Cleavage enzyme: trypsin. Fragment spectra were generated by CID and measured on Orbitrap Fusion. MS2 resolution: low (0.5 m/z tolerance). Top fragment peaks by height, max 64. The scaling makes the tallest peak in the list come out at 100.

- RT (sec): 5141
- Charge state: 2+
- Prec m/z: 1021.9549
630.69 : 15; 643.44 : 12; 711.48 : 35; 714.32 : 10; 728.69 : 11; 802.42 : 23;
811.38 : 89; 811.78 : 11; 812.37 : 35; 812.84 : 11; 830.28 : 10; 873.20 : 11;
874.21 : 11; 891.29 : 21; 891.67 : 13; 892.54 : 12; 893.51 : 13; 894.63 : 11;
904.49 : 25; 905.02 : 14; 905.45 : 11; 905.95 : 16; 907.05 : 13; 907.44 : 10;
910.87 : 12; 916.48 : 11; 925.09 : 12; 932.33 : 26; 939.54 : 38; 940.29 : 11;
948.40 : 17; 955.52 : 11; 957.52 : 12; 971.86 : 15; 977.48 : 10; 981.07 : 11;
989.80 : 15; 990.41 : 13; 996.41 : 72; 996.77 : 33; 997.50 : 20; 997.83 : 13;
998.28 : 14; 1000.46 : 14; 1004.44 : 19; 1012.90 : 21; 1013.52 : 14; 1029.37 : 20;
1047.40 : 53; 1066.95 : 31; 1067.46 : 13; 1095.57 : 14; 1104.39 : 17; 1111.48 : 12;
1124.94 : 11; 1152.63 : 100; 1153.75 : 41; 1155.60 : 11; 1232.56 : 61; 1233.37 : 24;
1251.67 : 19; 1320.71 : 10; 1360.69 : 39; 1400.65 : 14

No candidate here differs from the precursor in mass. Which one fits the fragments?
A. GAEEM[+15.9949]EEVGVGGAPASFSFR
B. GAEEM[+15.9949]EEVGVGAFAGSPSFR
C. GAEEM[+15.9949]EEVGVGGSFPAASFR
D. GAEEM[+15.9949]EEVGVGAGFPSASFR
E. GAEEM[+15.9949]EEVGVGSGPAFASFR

GAEEM[+15.9949]EEVGVGGAPASFSFR, choice A. b and y ions with a match: 16 for A, 11 for B, 11 for C, 13 for D and 11 for E.

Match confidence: 0.99
Fragment assignments:
y5: 643.44
y6: 714.32
y7: 811.38
y9: 939.54
y10: 996.41
y11: 1095.57
y12: 1152.63
y13: 1251.67
y17^2: 893.51
b8: 891.29
b9: 948.40
b10: 1047.40
b11: 1104.39
b13: 1232.56
b15: 1400.65
b10-H2O: 1029.37
precursor-H2O^2: 1012.90
y12 iso1: 1153.75
b13 iso1: 1233.37